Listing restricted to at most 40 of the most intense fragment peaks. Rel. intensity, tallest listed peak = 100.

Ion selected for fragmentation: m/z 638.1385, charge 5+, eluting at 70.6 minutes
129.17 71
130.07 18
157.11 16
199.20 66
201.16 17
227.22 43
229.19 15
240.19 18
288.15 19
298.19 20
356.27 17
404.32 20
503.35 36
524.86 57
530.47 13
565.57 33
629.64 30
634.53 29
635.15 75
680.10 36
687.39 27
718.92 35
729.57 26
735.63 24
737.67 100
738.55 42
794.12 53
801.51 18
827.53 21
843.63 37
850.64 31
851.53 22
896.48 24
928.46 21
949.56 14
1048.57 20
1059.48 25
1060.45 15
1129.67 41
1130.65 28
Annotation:
404.32  y3
503.35  y4
1129.67  y10
565.57  y10(2+)
629.64  y11(2+)
737.67  y13(2+)
794.12  y14(2+)
850.64  y15(2+)
129.17  y1-18
298.19  b2-18
896.48  b7-18
288.15  a2
634.53  prec-18(5+)
1130.65  y10 13C
Possible identities:
#1 EWLDKIEKEGMQLISEKPETEAVVKEK (0.90)
PTMs: none
Theoretical neutral mass: 3185.6530 Da
Intensity explained: 42%
Order not fixed by the main ion series: E1-Q12, S15-E16, P18-V23, K25-K27

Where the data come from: Sample organism: Mus musculus. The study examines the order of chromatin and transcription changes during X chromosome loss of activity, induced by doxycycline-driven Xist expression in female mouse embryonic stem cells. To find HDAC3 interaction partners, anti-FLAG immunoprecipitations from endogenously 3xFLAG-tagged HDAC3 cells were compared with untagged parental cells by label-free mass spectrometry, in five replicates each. Conditions of this sample: strain: TX1072 female embryonic stem cell line or derived clone; material: embryonic stem cell nuclear extract; extract: anti-FLAG immunoprecipitation, on-bead digest. The protease here was trypsin. Instrument: Orbitrap Fusion; fragmentation: HCD. Expect fragment mass errors of up to 0.5 m/z.